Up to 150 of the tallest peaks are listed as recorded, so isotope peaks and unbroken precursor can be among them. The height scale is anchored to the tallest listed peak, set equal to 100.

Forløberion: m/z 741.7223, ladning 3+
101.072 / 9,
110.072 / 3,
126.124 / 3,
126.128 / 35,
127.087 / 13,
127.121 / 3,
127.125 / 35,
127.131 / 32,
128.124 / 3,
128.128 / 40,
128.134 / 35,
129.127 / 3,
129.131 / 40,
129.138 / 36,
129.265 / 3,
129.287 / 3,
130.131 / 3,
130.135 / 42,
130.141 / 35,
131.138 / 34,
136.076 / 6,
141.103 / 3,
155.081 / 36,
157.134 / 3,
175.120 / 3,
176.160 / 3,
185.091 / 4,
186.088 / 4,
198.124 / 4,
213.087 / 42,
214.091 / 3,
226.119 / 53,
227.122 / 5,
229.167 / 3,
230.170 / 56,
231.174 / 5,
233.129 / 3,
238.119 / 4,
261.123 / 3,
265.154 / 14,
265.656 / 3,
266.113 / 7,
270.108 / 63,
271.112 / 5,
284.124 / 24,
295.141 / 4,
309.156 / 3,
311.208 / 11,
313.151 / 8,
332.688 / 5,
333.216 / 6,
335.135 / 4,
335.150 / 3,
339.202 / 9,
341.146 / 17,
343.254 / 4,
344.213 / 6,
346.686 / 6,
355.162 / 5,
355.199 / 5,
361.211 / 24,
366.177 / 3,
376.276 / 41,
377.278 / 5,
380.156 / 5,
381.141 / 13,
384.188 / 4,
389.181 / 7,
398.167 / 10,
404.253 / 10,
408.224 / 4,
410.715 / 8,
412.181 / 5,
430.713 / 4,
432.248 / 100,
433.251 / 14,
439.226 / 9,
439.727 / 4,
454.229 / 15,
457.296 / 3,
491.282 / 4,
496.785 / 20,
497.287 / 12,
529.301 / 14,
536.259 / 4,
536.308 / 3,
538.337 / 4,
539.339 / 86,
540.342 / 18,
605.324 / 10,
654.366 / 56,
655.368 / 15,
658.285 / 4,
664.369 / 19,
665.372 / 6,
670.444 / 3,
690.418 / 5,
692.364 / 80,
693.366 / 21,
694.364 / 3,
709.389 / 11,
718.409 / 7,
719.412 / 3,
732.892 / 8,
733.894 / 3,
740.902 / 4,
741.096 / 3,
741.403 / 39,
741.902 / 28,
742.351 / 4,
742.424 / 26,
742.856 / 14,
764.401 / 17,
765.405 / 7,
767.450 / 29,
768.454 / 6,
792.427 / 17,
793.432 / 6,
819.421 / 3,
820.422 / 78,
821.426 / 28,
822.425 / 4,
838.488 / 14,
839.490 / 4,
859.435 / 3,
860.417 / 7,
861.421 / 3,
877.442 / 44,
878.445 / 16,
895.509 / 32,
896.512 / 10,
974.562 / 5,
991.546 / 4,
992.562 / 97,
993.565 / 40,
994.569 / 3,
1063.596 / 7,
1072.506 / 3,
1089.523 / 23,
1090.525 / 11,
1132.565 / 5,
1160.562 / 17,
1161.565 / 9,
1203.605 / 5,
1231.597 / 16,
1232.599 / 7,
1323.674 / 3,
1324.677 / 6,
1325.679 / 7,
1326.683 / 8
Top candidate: (tmt)-MAPYQGPDAAPGALDYK(tmt)
Confidence in the match: 0.99
Lower-ranked matches: nothing close
Calculated monoisotopic mass: 2222.1447 Da; Precursor error: +0.2 ppm; Matched intensity: 82%; Backbone bonds with an ion: 15 of 16; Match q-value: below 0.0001; Stretches of unproven order: P7-D8
Peak labels: 101.072: immonium Q, 126.124: reporter, 126.128: reporter, 127.087: GP-CO internal, 127.121: reporter, 127.125: reporter, 127.131: reporter, 128.124: reporter, 128.128: reporter, 128.134: reporter, 129.127: reporter, 129.131: reporter, 129.138: reporter, 130.131: reporter, 130.135: reporter, 130.141: reporter, 131.138: reporter, 136.076: immonium Y, 155.081: GP internal, 185.091: PD-CO internal, 186.088: QG internal, 213.087: PD internal, 214.091: PD internal+i, 226.119: APG internal, 227.122: APG internal+i, 230.170: tag ion, 231.174: tag ion+i, 233.129: PY-CO internal, 261.123: PY internal, 270.108: GPD internal, 271.112: GPD internal+i, 284.124: PDA internal, 333.216: a1, 339.202: PGAL internal, 341.146: GPDA internal, 355.162: PDAA internal, 361.211: b1, 376.276: y1, 377.278: y1+i, 389.181: PYQ internal, 398.167: QGPD internal, 404.253: a2, 432.248: b2, 433.251: b2+i, 454.229: PGALD internal, 496.785: y7²⁺, 497.287: y7²⁺+i, 529.301: b3, 539.339: y2, 540.342: y2+i, 654.366: y3, 655.368: y3+i, 658.285: PYQGPD internal, 664.369: a4, 665.372: a4+i, 692.364: b4, 693.366: b4+i, 694.364: b4+2i, 767.450: y4, 768.454: y4+i, 792.427: a5, 793.432: a5+i, 820.422: b5, 821.426: b5+i, 822.425: b5+2i, 838.488: y5, 839.490: y5+i, 859.435: b6-H2O, 860.417: b6-NH3, 861.421: b6-NH3+i, 877.442: b6, 878.445: b6+i, 895.509: y6, 896.512: y6+i, 992.562: y7, 993.565: y7+i, 994.569: y7+2i, 1063.596: y8, 1072.506: b8-NH3, 1089.523: b8, 1090.525: b8+i, 1132.565: a9, 1160.562: b9, 1161.565: b9+i, 1203.605: a10, 1231.597: b10, 1232.599: b10+i

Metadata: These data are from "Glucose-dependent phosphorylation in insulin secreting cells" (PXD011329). The sample comes from Rattus norvegicus. Protease for the digest: trypsin. For these measurements the instrument was LTQ Orbitrap Elite.